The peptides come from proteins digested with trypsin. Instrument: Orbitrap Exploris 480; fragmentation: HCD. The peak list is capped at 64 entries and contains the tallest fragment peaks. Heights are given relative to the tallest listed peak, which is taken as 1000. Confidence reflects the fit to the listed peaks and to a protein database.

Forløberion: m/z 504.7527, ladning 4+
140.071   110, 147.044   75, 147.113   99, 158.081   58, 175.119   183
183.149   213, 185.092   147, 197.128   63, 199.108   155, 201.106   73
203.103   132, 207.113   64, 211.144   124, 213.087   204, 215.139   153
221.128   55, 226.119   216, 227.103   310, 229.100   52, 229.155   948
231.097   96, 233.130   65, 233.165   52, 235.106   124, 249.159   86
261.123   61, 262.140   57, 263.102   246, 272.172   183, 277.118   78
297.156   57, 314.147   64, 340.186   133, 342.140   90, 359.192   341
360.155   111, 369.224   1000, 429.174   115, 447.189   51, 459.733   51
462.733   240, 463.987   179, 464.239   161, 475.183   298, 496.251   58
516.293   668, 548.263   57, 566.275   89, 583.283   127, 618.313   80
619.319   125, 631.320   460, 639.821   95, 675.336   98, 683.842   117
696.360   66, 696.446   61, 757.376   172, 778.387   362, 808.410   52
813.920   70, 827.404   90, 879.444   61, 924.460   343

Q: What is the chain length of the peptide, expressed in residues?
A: Peptide length = 17 residues.

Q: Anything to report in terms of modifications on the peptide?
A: No.

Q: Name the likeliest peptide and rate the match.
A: YPEIFEANKPMLSHPDK (99%)

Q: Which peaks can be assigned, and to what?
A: 147.113 y1+ | 233.130 a2+ | 261.123 b2+ | 262.140 y2+ | 340.186 int PEI | 359.192 y3+ | 462.733 y8++ | 463.987 y16++++ | 464.239 y16++++ isotope | 496.251 y4+ | 566.275 int PMLSH | 583.283 y5+ | 618.313 y16+++ | 619.319 y11++ | 675.336 y12-NH3++ | 683.842 y12++ | 696.360 y6+ | 757.376 y13++ | 813.920 y14++ | 827.404 y7+ | 924.460 y8+